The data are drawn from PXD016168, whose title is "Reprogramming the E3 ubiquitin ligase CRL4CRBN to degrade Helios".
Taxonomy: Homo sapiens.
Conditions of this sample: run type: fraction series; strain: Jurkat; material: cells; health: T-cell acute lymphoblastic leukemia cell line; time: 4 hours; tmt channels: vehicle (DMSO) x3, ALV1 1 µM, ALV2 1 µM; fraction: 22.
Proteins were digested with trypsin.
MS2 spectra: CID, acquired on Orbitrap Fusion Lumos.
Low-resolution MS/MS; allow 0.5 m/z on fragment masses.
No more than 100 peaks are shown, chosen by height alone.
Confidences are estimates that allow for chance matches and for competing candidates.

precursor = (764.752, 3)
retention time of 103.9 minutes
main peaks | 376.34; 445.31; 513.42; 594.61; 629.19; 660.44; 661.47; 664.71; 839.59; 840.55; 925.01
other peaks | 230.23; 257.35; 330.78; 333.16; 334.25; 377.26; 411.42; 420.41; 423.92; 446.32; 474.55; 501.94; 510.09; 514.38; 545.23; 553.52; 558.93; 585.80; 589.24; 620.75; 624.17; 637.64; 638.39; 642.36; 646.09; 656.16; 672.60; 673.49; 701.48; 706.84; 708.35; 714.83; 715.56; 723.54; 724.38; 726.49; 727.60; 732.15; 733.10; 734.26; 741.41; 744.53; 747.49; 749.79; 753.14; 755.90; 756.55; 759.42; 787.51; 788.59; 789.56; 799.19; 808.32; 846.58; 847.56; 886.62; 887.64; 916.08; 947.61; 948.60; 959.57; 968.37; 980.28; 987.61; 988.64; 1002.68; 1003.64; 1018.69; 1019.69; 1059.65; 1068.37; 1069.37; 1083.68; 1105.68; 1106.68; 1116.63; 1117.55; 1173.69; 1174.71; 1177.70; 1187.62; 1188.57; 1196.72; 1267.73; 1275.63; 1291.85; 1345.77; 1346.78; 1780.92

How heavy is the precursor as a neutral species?
Computed: 2291.234 Da. Method: (m/z − 1.00728) × 3.

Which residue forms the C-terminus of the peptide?
It is lysine (K).

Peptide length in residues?
The peptide is 17 residues long.

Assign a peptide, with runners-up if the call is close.
[+229.1629]-SQPPSIYNASATSVFHK[+229.1629]
Chance of being right: 99%
Alternatives: none in contention

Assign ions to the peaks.
b9²⁺	594.61
y3	660.44
y2	513.42
y1	376.34
y3 M+1	661.47
b11-H2O²⁺	664.71
b6	839.59
b2	445.31
y6	947.61
y5	846.58
y16²⁺	988.64
b7	1002.68
y6 M+1	948.60
y3²⁺	330.78
y8²⁺	553.52
b7²⁺	501.94
b11²⁺	673.49
y5²⁺	423.92
b8²⁺	558.93
b5	726.49
y7	1018.69
b9	1187.62
y8	1105.68
y6²⁺	474.55
y7 M+1	1019.69
y2²⁺	257.35
y10²⁺	646.09
y3-H2O	642.36
y7²⁺	510.09
y1 M+1	377.26
b8	1116.63
b11	1345.77
b5-H2O	708.35
b12-H2O²⁺	714.83

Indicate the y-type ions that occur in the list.
y1, y2, y3, y5, y6, y7, y8, y10 and y16.